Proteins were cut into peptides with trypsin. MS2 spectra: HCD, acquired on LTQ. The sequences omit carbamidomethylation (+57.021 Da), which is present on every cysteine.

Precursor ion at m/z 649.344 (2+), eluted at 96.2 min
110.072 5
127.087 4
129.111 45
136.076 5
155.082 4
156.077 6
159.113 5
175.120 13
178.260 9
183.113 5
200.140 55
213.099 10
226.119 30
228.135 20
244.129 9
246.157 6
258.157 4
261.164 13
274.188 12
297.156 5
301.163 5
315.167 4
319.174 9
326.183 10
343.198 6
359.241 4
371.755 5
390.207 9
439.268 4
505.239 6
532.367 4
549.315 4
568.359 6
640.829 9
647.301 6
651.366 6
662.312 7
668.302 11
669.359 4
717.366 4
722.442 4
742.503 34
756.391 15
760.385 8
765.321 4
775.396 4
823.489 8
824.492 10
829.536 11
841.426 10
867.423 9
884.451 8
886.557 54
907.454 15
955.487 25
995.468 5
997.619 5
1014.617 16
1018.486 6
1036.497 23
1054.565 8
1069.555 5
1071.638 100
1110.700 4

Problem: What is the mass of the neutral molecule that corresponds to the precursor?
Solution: Applying (m/z − 1.00728) × 2 yields 1296.673 Da.

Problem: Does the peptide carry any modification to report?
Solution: No, there is none to report.

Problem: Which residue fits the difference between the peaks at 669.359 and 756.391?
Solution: The separation is 87.032, consistent with serine (S) at residue mass 87.032.

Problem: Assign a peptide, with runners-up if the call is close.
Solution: GSVVAQSTEILGH - secure, 99%

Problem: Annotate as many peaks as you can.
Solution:
* 110.07 = imm. H
* 156.08 = y1
* 213.10 = y2
* 226.12 = b3-H2O
* 244.13 = b3
* 326.18 = y3
* 343.20 = b4
* 439.27 = y4
* 640.83 = precursor-NH3++
* 669.36 = y6
* 756.39 = y7
* 867.42 = y8-NH3
* 884.45 = y8
* 955.49 = y9
* 1054.57 = y10

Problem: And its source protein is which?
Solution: Probable phosphoketolase (RHE_CH03442, Q2K4N7), residues 394 to 406.

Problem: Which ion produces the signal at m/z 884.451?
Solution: The signal at m/z 884.451 is annotated y8: the last 8 residues (QSTEILGH), charge 1+.

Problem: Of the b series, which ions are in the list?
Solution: b3 and b4.